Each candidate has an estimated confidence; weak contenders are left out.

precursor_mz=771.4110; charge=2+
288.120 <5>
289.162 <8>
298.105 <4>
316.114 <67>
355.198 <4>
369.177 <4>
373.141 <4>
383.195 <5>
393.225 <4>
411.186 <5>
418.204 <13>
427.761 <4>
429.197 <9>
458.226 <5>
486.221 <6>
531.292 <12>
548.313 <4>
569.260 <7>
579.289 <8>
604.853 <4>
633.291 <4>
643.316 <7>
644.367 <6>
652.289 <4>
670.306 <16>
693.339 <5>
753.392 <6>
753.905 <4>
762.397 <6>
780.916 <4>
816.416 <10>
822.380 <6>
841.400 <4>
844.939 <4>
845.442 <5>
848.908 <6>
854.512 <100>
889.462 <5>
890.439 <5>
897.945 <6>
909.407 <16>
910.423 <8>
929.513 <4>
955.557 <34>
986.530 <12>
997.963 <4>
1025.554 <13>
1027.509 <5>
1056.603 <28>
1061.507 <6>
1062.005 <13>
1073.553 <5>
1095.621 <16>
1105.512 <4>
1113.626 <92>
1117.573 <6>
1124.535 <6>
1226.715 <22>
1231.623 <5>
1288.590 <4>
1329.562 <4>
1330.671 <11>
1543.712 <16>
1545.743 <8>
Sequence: DAELGTTPLLLENR
Confidence: almost certain
Chemical formula: C66H112N18O24 | Calculated mass: 1540.8097 Da | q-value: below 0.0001 | Protein match: Serine/threonine protein kinase (BHS09_09810, A0AAE6FYA6) | Residues: 520-533 | Protein's organism: Myxococcus xanthus | Stretches of unproven order: D1-E3, P8-L9, N13-R14
Matched peaks:
289.162 → y(2)
418.204 → y(3)
531.292 → y(4)
644.367 → y(5)
854.512 → y(7)
427.761 → y(7)^2
955.557 → y(8)
1056.603 → y(9)
1113.626 → y(10)
1226.715 → y(11)
316.114 → b(3)
429.197 → b(4)
486.221 → b(5)
1095.621 → y(10)-H2O
548.313 → y(10)-H2O^2
604.853 → y(11)-H2O^2
298.105 → b(3)-H2O
411.186 → b(4)-H2O
569.260 → b(6)-H2O
670.306 → b(7)-H2O
288.120 → a(3)
458.226 → a(5)
762.397 → parent-H2O^2
Probably co-isolated: TSGAEAIHPGYGFLSENADFAR, charge 3, m/z 770.69; its peaks: y(3) 393.225, y(5) 579.289, y(7) 822.380, y(8) 909.407, b(13) 1288.590, y(14) 1543.712

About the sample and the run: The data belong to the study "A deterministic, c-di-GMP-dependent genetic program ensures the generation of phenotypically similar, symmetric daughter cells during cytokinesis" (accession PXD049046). Taxon: Myxococcus xanthus. Experimental condition: material: cells; treatment: biotin 100 µM and cephalexin 35 µg/ml; time: 4 h; medium: 1% CTT liquid medium; extract: streptavidin enrichment of biotinylated proteins, on-bead tryptic digest. The peptides result from digestion with trypsin. Instrument = Orbitrap Exploris 480; fragmentation = HCD.